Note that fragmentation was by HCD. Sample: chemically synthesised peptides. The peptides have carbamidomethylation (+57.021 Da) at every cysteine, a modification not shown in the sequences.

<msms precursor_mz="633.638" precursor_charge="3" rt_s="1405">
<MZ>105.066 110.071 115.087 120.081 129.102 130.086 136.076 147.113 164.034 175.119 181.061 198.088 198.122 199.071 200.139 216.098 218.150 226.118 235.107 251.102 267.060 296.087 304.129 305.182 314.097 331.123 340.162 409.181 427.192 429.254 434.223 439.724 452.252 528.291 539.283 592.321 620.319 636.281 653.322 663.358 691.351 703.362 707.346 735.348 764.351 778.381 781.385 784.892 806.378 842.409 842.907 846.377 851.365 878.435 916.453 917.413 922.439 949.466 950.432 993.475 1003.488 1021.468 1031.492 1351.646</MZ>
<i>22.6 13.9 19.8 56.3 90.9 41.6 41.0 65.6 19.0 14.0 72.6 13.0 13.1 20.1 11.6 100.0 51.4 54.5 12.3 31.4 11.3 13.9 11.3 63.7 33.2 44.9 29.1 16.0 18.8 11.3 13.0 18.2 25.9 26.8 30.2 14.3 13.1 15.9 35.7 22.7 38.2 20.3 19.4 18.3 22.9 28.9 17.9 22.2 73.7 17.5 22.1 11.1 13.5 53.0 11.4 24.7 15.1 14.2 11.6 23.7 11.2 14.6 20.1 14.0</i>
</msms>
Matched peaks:
y1 +K: 147.113
y2 +A: 218.150
y3 +S: 305.182
y4 +F: 452.252
y5 +S: 539.283
y6 +N: 653.322
y7 +Q: 781.385
y8 +P: 878.435
y8++: 439.724
y9 +A: 949.466
y14++: 703.362
y15++ +Y: 784.892
y16++ +D: 842.409
b2 +SQ: 216.098
b3 +D: 331.123
b8: 851.365
b9 +V: 950.432
b10 +A: 1021.468
y1-H2O: 129.102
y1-NH3: 130.086
y2-H2O: 200.139
y7-NH3: 764.351
b2-H2O: 198.088
b2-NH3: 199.071
b3-NH3: 314.097
a9: 922.439
a10: 993.475
PQ-CO internal: 198.122
PQ internal: 226.118
SF internal: 235.107
PQN internal: 340.162
PQNS internal: 427.192
imm F: 120.081
imm Y: 136.076
y16++ iso1: 842.907
Peptide: SQDYGGRSVAPQNSFSAK (confidence 0.99)
Elemental formula: C80H123N25O29
Calculated monoisotopic mass: 1897.8919 Da
Share of listed intensity explained: 64%
Backbone bonds with an ion: 13 of 17